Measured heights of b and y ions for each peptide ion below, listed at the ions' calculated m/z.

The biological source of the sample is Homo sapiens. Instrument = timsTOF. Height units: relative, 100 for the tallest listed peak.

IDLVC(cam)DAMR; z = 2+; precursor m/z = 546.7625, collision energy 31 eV
<peaks>
  979.434 : 36 "y8"
  864.407 : 50 "y7"
  751.323 : 67 "y6"
  652.254 : 23 "y5"
  492.223 : 45 "y4"
  441.271 : 37 "b4"
  377.197 : 100 "y3"
</peaks>

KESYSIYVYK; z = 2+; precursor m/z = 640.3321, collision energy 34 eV
<peaks>
  1151.562 : 52 "y9"
  1133.551 : 14 "b9"
  1022.519 : 100 "y8"
  970.488 : 52 "b8"
  935.487 : 19 "y7"
  871.420 : 67 "b7"
  772.424 : 49 "y6"
  708.356 : 62 "b6"
  685.392 : 16 "y5"
  595.272 : 10 "b5"
  572.308 : 41 "y4"
  508.240 : 9 "b4"
  409.245 : 46 "y3"
  345.177 : 11 "b3"
  310.176 : 72 "y2"
  258.145 : 16 "b2"
</peaks>

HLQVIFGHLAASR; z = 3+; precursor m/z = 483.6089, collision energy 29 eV
<peaks>
  1070.611 : 33 "y10"
  971.542 : 18 "y9"
  858.458 : 87 "y8"
  795.451 : 40 "b7"
  711.390 : 52 "y7"
  656.380 : 25 "y12(2+)"
  654.368 : 38 "y6"
  599.838 : 22 "y11(2+)"
  594.338 : 26 "b11(2+)"
  591.361 : 17 "b5"
  535.809 : 49 "y10(2+)"
  517.309 : 100 "y5"
  478.277 : 35 "b4"
  466.759 : 39 "b8(2+)"
  429.733 : 38 "y8(2+)"
  404.225 : 58 "y4"
  379.209 : 35 "b3"
  369.719 : 69 "b6(2+)"
  327.688 : 67 "y6(2+)"
  251.150 : 27 "b2"
</peaks>

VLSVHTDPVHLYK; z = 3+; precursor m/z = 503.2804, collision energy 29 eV
<peaks>
  1208.642 : 34 "y10"
  1109.574 : 47 "y9"
  972.515 : 50 "y8"
  849.446 : 66 "b8"
  756.440 : 66 "y6"
  704.883 : 45 "y12(2+)"
  681.364 : 85 "b12(2+)"
  648.341 : 100 "y11(2+)"
  560.319 : 49 "y4"
  555.291 : 67 "y9(2+)"
  378.724 : 51 "y6(2+)"
  310.176 : 69 "y2"
</peaks>

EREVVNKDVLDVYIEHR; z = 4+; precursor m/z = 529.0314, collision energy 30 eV
<peaks>
  1044.547 : 30 "y8"
  970.495 : 44 "b8"
  931.463 : 24 "y7"
  855.468 : 20 "b7"
  816.436 : 57 "y6"
  727.373 : 23 "b6"
  717.368 : 100 "y5"
  698.875 : 33 "b12(2+)"
  693.872 : 46 "y11(2+)"
  649.341 : 88 "b11(2+)"
  629.825 : 37 "y10(2+)"
  613.330 : 56 "b5"
  591.828 : 78 "b10(2+)"
  554.305 : 57 "y4"
  535.285 : 99 "b9(2+)"
  514.262 : 58 "b4"
  485.751 : 13 "b8(2+)"
  466.235 : 51 "y7(2+)"
  441.220 : 54 "y3"
  415.194 : 100 "b3"
  359.188 : 45 "y5(2+)"
  312.178 : 40 "y2"
</peaks>

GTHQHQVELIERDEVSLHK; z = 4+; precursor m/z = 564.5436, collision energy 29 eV
<peaks>
  929.956 : 95 "b16(2+)"
  917.422 : 27 "b8"
  783.928 : 99 "y13(2+)"
  734.394 : 63 "y12(2+)"
  689.311 : 63 "b6"
  669.872 : 57 "y11(2+)"
  613.330 : 50 "y10(2+)"
  561.253 : 31 "b5"
  556.788 : 56 "y9(2+)"
  459.215 : 55 "b8(2+)"
  424.194 : 38 "b4"
  394.694 : 50 "b7(2+)"
  345.159 : 100 "b6(2+)"
  296.135 : 67 "b3"
  284.172 : 38 "y2"
</peaks>